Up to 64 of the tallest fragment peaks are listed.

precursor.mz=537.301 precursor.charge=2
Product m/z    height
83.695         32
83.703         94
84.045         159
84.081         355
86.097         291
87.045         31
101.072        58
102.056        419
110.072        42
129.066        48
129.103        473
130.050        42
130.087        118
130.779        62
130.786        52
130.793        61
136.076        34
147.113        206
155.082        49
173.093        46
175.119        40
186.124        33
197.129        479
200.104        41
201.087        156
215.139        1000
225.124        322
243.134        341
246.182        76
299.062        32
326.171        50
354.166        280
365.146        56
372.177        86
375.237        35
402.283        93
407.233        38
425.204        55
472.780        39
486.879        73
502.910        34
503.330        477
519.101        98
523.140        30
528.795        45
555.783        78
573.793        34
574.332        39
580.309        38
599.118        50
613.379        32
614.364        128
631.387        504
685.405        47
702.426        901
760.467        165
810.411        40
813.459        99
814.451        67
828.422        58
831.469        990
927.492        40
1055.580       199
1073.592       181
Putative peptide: ELEAQTRVK
Posterior probability: 99%
Modifications: none; Molecular formula: C45H80N14O16; Monoisotopic mass: 1072.5877 Da; Matched intensity: 79%; Bonds covered: 8 of 8; Precursor neutral mass: 1072.587 Da
Identified fragments: 215.139 (a2), 831.469 (y7), 702.426 (y6), 631.387 (y5), 503.330 (y4), 129.103 (y1-H2O), 102.056 (a1), 84.081 (K-NH3 immonium), 243.134 (b2), 225.124 (b2-H2O), 86.097 (L/I immonium), 354.166 (b3-H2O), 147.113 (y1), 1073.592 (precursor), 84.045 (E-H2O immonium), 201.087 (int. EA), 614.364 (y5-NH3), 130.087 (y1-NH3), 813.459 (y7-H2O), 402.283 (y3), 372.177 (b3), 246.182 (y2), 101.072 (Q immonium), 828.422 (b7), 425.204 (b4-H2O), 685.405 (y6-NH3), 173.093 (int. EA-CO), 200.104 (int. AQ), 810.411 (b7-H2O), 927.492 (b8), 472.780 (y8++), 407.233 (y7-H2O++), 613.379 (y5-H2O)

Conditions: Sample: Homo sapiens. Sample details: material: leukemic blasts; clinical group: acute myeloid leukemia; extract: MHC class I peptides. These peptides were analyzed without prior protease digestion. Instrument of acquisition: Q Exactive HF.